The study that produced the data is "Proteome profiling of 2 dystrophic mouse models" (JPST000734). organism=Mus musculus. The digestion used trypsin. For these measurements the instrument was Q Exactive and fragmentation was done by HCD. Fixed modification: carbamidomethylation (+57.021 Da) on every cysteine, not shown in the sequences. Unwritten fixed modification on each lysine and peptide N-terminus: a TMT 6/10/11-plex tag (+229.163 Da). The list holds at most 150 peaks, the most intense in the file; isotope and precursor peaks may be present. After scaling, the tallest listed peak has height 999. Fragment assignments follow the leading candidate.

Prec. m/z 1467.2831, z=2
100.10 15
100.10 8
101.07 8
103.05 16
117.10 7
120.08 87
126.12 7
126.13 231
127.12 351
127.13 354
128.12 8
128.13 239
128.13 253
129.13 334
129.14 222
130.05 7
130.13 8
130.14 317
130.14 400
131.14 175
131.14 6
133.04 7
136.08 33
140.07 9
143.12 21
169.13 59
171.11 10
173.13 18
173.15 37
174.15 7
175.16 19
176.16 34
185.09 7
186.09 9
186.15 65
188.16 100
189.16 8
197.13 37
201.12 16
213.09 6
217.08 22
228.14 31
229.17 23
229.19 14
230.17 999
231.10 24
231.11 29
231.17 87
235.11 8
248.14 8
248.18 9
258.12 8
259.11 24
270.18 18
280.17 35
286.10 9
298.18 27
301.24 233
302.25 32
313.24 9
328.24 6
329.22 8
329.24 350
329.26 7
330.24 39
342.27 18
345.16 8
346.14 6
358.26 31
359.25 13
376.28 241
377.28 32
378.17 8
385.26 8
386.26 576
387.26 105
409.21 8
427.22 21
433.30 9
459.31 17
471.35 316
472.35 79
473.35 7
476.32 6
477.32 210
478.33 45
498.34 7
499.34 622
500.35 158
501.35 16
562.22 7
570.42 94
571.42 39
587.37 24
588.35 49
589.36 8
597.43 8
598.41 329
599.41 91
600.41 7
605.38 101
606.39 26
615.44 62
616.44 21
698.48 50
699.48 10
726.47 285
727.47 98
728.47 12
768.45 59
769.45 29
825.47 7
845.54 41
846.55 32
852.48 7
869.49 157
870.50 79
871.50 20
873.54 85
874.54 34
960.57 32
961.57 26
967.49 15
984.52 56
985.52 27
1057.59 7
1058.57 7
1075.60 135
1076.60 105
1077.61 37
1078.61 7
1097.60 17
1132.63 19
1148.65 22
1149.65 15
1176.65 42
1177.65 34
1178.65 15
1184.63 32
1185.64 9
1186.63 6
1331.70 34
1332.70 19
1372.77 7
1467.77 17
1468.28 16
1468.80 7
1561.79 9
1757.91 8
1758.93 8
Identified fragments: [(230.17, "tag ion"), (499.34, "b3"), (386.26, "b2"), (130.14, "reporter"), (127.13, "reporter"), (127.12, "reporter"), (329.24, "b1"), (129.13, "reporter"), (598.41, "b4"), (130.14, "reporter"), (471.35, "a3"), (726.47, "b5"), (128.13, "reporter"), (376.28, "y1"), (128.13, "reporter"), (301.24, "a1"), (126.13, "reporter"), (129.14, "reporter"), (477.32, "y2"), (131.14, "reporter"), (500.35, "b3 isotope"), (869.49, "y5"), (1075.60, "b8"), (1076.60, "b8 isotope"), (387.26, "b2 isotope"), (605.38, "y3"), (727.47, "b5 isotope"), (570.42, "a4"), (599.41, "b4 isotope"), (120.08, "F immonium"), (231.17, "tag ion isotope"), (873.54, "b6"), (472.35, "a3 isotope"), (870.50, "y5 isotope"), (768.45, "y4"), (169.13, "internal PV-28"), (984.52, "y6"), (698.48, "a5"), (588.35, "y3-17"), (478.33, "y2 isotope"), (1176.65, "b9"), (845.54, "a6"), (571.42, "a4 isotope"), (330.24, "b1 isotope"), (1077.61, "b8 2nd isotope"), (197.13, "internal PV"), (280.17, "internal TPV-18"), (1177.65, "b9 isotope"), (1331.70, "y9"), (874.54, "b6 isotope"), (136.08, "Y immonium"), (1184.63, "y8"), (302.25, "a1 isotope"), (960.57, "b7"), (377.28, "y1 isotope"), (846.55, "a6 isotope"), (228.14, "internal VQ"), (358.26, "a2"), (769.45, "y4 isotope"), (298.18, "internal TPV"), (985.52, "y6 isotope"), (606.39, "y3 isotope"), (961.57, "b7 isotope"), (587.37, "y3-18"), (231.10, "internal TE"), (217.08, "internal DT"), (1148.65, "a9"), (427.22, "internal PVTE"), (143.12, "internal GL-28"), (871.50, "y5 2nd isotope"), (1332.70, "y9 isotope"), (173.13, "internal VT-28"), (270.18, "internal GLV"), (459.31, "y2-18"), (1097.60, "y7"), (501.35, "b3 2nd isotope"), (201.12, "internal VT"), (1178.65, "b9 2nd isotope"), (1149.65, "a9 isotope"), (967.49, "y6-17"), (359.25, "y1-17"), (728.47, "b5 2nd isotope"), (171.11, "internal GL"), (699.48, "a5 isotope"), (1185.64, "y8 isotope"), (1561.79, "y11"), (1757.91, "y13"), (378.17, "internal TEF"), (101.07, "Q immonium"), (589.36, "y3-17 isotope"), (128.12, "reporter"), (130.13, "reporter"), (235.11, "internal FS"), (126.12, "reporter"), (1078.61, "b8 3rd isotope"), (1057.59, "b8-18"), (1372.77, "b11"), (1058.57, "b8-17"), (473.35, "a3 2nd isotope"), (600.41, "b4 2nd isotope"), (1186.63, "y8 2nd isotope"), (131.14, "reporter"), (213.09, "internal TE-18")]
Putative peptide: VGLVQFSDTPVTEFSLDTYQTK
Posterior probability: 99%
Modifications: only the fixed ones
Elemental formula: C128[13C]8H211N27[15N]2O42
Theoretical neutral mass: 2932.5476 Da
Matched intensity: 93%
Bond coverage: 19 of 21
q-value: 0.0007
Taxon: Mus musculus
Precursor neutral mass: 2932.552 Da